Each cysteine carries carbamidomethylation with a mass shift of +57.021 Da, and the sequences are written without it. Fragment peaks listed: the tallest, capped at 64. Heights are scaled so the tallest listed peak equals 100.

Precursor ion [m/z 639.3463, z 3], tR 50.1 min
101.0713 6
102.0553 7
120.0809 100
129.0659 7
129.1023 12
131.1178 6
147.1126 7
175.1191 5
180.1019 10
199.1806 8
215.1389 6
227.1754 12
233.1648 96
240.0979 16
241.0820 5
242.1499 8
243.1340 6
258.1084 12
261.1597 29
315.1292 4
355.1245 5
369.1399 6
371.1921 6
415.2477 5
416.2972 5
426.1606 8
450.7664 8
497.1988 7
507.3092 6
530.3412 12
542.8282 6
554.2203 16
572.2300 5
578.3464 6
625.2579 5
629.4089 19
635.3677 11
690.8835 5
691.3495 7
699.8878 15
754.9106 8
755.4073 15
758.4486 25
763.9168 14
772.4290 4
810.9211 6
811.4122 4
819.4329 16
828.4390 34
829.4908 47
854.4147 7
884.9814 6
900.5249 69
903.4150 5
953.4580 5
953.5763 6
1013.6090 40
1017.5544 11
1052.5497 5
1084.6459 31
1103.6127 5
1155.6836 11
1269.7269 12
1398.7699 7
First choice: FLEQQ(deam)NAALAAEVNRLK (fairly confident)
Modifications: deamidation on Q5
Share of listed intensity explained: 81%
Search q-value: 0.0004
Source protein: Desmin (DES, P17661)
Residues: 128-144
Organism: Homo sapiens
Neutral mass: 1915.017 Da
Stretches of unproven order: R15-L16
Matched peaks: [(120.0809, "Imm-F"), (233.1648, "a2"), (900.5249, "y8"), (829.4908, "y7"), (1013.6090, "y9"), (828.4390, "y15^2+"), (1084.6459, "y10"), (261.1597, "b2"), (758.4486, "y6"), (629.4089, "y5"), (240.0979, "int. EQ-H2O"), (819.4329, "y15-H2O^2+"), (699.8878, "y13^2+"), (755.4073, "y14-NH3^2+"), (763.9168, "y14^2+"), (129.1023, "y1-H2O"), (258.1084, "int. EQ"), (530.3412, "y4"), (1269.7269, "y12"), (635.3677, "y12^2+"), (1155.6836, "y11"), (754.9106, "y14-H2O^2+"), (450.7664, "y8^2+"), (1398.7699, "y13"), (102.0553, "Imm-E"), (147.1126, "y1"), (507.3092, "y9^2+"), (371.1921, "int. LEQ"), (542.8282, "y10^2+"), (215.1389, "int. LE-CO"), (101.0713, "Imm-Q"), (243.1340, "int. LE"), (578.3464, "y11^2+"), (884.9814, "y16^2+"), (415.2477, "y7^2+"), (903.4150, "b8"), (416.2972, "y3"), (690.8835, "y13-H2O^2+"), (315.1292, "int. Q(deam)NA")]

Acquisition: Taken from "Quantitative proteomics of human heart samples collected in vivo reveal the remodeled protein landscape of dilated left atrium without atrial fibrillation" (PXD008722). Derived from Homo sapiens. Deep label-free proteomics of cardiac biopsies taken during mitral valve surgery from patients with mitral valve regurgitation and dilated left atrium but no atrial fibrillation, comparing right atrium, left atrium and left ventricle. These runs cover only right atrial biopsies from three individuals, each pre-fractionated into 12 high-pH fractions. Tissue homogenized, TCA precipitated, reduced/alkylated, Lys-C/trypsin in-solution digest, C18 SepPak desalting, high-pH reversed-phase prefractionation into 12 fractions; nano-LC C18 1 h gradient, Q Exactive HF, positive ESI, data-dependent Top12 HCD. Recorded for this sample: material: right atrium biopsy; clinical group: mitral valve regurgitation; fraction: 7. The digest was prepared with trypsin. Fragmentation by HCD.